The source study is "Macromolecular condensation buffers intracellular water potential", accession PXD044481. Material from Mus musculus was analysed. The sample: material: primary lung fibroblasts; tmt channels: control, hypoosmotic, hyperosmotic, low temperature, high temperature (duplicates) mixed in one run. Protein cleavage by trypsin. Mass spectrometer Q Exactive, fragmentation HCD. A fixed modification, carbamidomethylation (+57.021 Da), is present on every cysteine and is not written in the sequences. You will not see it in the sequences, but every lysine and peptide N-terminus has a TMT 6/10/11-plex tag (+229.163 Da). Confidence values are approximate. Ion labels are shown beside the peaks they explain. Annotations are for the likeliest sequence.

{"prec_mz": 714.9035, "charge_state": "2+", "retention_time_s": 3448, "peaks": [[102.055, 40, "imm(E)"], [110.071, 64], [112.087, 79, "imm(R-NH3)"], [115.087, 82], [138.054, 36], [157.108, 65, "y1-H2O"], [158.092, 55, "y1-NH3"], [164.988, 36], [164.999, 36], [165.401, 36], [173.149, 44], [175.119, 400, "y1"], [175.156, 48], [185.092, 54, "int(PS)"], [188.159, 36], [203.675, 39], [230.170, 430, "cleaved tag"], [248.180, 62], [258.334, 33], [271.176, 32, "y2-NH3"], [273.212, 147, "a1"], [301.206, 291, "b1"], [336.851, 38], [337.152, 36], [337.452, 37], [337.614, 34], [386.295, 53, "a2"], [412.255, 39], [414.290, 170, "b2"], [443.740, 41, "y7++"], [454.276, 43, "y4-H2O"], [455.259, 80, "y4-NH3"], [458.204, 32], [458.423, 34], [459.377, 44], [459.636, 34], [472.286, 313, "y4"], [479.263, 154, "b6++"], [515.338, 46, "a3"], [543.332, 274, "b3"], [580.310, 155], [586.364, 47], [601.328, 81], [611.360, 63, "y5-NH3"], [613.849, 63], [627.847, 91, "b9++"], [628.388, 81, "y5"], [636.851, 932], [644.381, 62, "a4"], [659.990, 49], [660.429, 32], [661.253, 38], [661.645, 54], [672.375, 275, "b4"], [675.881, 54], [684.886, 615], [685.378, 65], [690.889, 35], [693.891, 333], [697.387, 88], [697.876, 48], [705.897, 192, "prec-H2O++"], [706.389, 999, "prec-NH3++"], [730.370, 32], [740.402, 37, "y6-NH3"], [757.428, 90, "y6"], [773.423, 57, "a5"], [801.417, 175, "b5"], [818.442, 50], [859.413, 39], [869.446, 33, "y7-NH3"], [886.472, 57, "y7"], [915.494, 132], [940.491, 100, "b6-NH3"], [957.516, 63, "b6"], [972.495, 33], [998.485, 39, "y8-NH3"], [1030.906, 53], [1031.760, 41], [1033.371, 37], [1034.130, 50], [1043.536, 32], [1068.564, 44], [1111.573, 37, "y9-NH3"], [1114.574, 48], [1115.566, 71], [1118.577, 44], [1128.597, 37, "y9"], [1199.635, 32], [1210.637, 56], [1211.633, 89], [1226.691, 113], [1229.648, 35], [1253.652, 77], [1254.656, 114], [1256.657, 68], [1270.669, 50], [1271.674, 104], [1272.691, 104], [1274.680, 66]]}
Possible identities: {"ALEEERPSLR": "99%"}
Elemental formula: C58[13C]4H106N17[15N]O20
Monoisotopic mass: 1427.7935 Da
Mass error: -0.8 ppm
Intensity explained: 50%
Cleavages seen: 7 of 9
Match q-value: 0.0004
Neutral mass: 1427.792 Da
Stretches of unproven order: P7-L9